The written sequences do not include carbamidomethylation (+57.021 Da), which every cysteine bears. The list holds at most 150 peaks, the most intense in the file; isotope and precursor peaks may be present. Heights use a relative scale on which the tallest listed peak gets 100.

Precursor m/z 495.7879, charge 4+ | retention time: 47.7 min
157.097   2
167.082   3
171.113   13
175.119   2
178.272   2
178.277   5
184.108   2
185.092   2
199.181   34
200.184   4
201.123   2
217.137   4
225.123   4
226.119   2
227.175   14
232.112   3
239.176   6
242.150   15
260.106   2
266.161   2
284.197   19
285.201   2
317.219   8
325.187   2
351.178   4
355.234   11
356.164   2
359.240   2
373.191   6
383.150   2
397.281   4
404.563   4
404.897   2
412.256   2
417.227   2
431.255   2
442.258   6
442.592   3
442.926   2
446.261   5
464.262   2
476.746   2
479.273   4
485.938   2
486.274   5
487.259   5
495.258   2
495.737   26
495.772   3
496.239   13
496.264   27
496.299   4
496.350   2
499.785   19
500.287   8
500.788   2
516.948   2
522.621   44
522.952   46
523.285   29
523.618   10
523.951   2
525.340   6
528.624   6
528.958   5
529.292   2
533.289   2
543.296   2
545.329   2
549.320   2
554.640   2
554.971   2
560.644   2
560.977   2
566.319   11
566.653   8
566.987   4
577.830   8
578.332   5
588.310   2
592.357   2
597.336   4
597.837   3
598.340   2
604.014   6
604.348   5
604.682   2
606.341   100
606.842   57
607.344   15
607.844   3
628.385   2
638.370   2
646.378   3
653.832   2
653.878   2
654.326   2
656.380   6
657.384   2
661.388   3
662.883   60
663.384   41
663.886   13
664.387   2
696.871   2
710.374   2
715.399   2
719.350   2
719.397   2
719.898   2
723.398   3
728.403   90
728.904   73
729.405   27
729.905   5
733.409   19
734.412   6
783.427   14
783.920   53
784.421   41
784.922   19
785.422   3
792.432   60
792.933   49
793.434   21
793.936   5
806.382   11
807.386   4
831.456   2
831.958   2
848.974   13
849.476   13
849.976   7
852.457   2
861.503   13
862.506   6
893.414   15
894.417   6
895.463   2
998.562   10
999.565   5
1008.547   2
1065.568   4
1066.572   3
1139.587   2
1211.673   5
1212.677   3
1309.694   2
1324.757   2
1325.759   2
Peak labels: internal GV = 157.097, b2 = 171.113, internal IL-CO = 199.181, internal IL-CO isotope = 200.184, internal TV = 201.123, internal IL = 227.175, internal QM-CO = 232.112, internal LQ = 242.150, internal QM = 260.106, internal HK = 266.161, b3 = 284.197, b3 isotope = 285.201, y3 = 317.219, internal GGVH = 351.178, internal LLQ = 355.234, internal LQM = 373.191, b4 = 397.281, y12+++ = 404.563, y12+++ isotope = 404.897, y8++ = 431.255, y13+++ = 442.258, y13+++ isotope = 442.592, y13+++ 2nd isotope = 442.926, y4 = 446.261, b14+++ = 479.273, y14+++ = 485.938, internal LLQM = 486.274, y9++ = 499.785, y9++ isotope = 500.287, y9++ 2nd isotope = 500.788, b5 = 525.340, y15+++ = 528.624, y15+++ isotope = 528.958, y15+++ 2nd isotope = 529.292, y5 = 545.329, y10++ = 549.320, y16+++ = 566.319, y16+++ isotope = 566.653, y16+++ 2nd isotope = 566.987, y11++ = 577.830, y11++ isotope = 578.332, y12-H2O++ = 597.336, y12-H2O++ isotope = 597.837, y12-H2O++ 2nd isotope = 598.340, y17+++ = 604.014, y17+++ isotope = 604.348, y17+++ 2nd isotope = 604.682, y12++ = 606.341, y12++ isotope = 606.842, y12++ 2nd isotope = 607.344, y12++ 3rd isotope = 607.844, a6 = 628.385, b6-H2O = 638.370, y6 = 646.378, y13-H2O++ = 653.878, b6 = 656.380, b6 isotope = 657.384, y13++ = 662.883, y13++ isotope = 663.384, y13++ 2nd isotope = 663.886, y13++ 3rd isotope = 664.387, y7-H2O = 715.399, y14-H2O++ = 719.397, y14-H2O++ isotope = 719.898, y14++ = 728.403, y14++ isotope = 728.904, y14++ 2nd isotope = 729.405, y14++ 3rd isotope = 729.905, y7 = 733.409, y7 isotope = 734.412, y15-H2O++ = 783.427, y15-NH3++ = 783.920, y15-NH3++ isotope = 784.421, y15-NH3++ 2nd isotope = 784.922, y15-NH3++ 3rd isotope = 785.422, y15++ = 792.432, y15++ isotope = 792.933, y15++ 2nd isotope = 793.434, y15++ 3rd isotope = 793.936, y16++ = 848.974, y16++ isotope = 849.476, y16++ 2nd isotope = 849.976, b17-NH3++ = 852.457, y8 = 861.503, y8 isotope = 862.506, y9 = 998.562, y9 isotope = 999.565, y12 = 1211.673, y12 isotope = 1212.677, y13 = 1324.757, y13 isotope = 1325.759
ID: GILLQMLGGVHKSTVEGIK (99%)
Molecular formula: C88H154N24O25S | Calculated monoisotopic mass: 1979.1238 Da | Precursor error: -0.6 ppm | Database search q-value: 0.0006 | Protein match: DNA replication licensing factor MCM6 (MCM6, P53091) | Residues: 546-564 | Protein's organism: Saccharomyces cerevisiae | Neutral mass: 1979.122 Da

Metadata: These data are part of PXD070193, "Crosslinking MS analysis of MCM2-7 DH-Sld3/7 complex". The specimen is from Saccharomyces cerevisiae. Sample details: run type: fraction series; material: purified MCM2-7 double hexamer-Sld3/Sld7 protein complex; treatment: BS3 crosslinking; dose: 5 mM BS3; extract: tryptic peptides, size exclusion enriched crosslinked peptides; fraction: SEC fraction 8. enzyme=trypsin. The mass spectrometer used for acquisition was Orbitrap Fusion Lumos.